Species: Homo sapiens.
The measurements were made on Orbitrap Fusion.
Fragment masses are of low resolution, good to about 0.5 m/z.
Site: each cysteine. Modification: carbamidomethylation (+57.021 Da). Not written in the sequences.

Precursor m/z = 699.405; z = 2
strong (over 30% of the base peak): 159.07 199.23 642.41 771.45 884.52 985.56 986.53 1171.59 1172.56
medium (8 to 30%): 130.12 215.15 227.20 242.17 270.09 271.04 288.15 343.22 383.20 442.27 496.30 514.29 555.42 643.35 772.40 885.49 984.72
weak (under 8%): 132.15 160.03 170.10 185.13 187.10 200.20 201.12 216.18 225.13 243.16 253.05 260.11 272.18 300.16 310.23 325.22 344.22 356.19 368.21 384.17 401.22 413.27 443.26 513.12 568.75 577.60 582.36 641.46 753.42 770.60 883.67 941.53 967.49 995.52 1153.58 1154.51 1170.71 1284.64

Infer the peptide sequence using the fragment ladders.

The precursor's neutral mass is 1396.795 Da, given m/z 699.405 and charge 2+.

y ions in order from the C-terminus, measured from water plus a proton (19.018):
y? 185.13: +166.11 = residues not identified by this step
y? 242.17: +57.04 = G
y? 343.22: +101.05 = T
y? 442.27: +99.05 = V
y? 555.42: +113.15 = L/I
y? 642.41: +86.99 = S
y? 771.45: +129.04 = E
y? 884.52: +113.07 = L/I
y? 985.56: +101.04 = T
y? 1171.59: +186.03 = W
y? 1284.64: +113.05 = L/I
The whole peptide (MH+) lies 113.16 above the last y ion, matching L/I

From a start of one proton (1.007), the b ions read from the N-terminal end:
b2 227.20: +226.19 = tentatively E + P, or L/I + L/I, order unknown
b3 413.27: +186.07 = W
b4 514.29: +101.02 = T

So far the sequence reads LLWTLESLVTG(166.11 Da), with masses in place of the unread parts. L is written for L/I.

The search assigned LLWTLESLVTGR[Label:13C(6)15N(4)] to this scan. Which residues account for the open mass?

166.11: R[Label:13C(6)15N(4)], 166.109 by calculation
Its calculated mass is 1396.795 Da, and the precursor gives 1396.795.

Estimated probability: 0.99
Peak assignments: 159.07 = W immonium; 185.13 = y1+; 199.23 = a2+; 225.13 = y2-NH3+; 227.20 = b2+; 242.17 = y2+; 325.22 = y3-H2O+; 343.22 = y3+; 413.27 = b3+; 442.27 = y4+; 443.26 = y4+ isotope; 496.30 = b4-H2O+; 514.29 = b4+; 555.42 = y5+; 642.41 = y6+; 643.35 = y6+ isotope; 753.42 = y7-H2O+; 771.45 = y7+; 772.40 = y7+ isotope; 884.52 = y8+; 885.49 = y8+ isotope; 967.49 = y9-H2O+; 985.56 = y9+; 986.53 = y9+ isotope; 1153.58 = y10-H2O+; 1154.51 = y10-H2O+ isotope; 1171.59 = y10+; 1172.56 = y10+ isotope; 1284.64 = y11+